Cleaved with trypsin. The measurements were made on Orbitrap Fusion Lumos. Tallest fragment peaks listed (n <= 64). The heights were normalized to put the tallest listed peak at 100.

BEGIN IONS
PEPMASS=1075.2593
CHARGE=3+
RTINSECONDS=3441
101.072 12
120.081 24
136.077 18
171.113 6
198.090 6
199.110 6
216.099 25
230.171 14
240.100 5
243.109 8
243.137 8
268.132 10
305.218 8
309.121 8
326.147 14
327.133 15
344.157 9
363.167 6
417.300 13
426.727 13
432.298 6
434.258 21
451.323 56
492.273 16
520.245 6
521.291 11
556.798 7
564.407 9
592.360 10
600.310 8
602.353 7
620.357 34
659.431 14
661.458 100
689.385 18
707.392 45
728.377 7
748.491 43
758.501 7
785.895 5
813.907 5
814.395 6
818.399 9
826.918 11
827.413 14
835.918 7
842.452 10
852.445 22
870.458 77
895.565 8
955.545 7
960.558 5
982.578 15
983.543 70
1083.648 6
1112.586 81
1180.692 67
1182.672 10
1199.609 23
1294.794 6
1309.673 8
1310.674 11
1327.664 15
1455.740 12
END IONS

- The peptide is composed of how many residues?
  Residues: 23.

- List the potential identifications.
  (+304.21)-ESVSYLESQQNTFLIPTSFSPLK(+304.21)
Conf.: almost certain, 99%

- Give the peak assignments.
  101.072 = Imm-Q | 120.081 = Imm-F | 136.077 = Imm-Y | 171.113 = internal-PT-CO | 198.090 = internal-SQ-H2O | 199.110 = internal-PT | 216.099 = internal-SQ | 243.109 = internal-QN | 243.137 = internal-LE | 305.218 = cleaved tag | 326.147 = internal-SQQ-H2O | 344.157 = internal-SQQ | 363.167 = internal-NTF | 434.258 = b1 | 451.323 = y1 | 520.245 = internal-PTSFS | 521.291 = b2 | 564.407 = y2 | 592.360 = a3 | 602.353 = b3-H2O | 620.357 = b3 | 661.458 = y3 | 689.385 = b4-H2O | 707.392 = b4 | 748.491 = y4 | 852.445 = b5-H2O | 870.458 = b5 | 895.565 = y5 | 955.545 = a6 | 982.578 = y6 | 983.543 = b6 | 1083.648 = y7 | 1112.586 = b7 | 1180.692 = y8 | 1199.609 = b8 | 1309.673 = b9-H2O | 1310.674 = b9-H2O iso1 | 1327.664 = b9 | 1455.740 = b10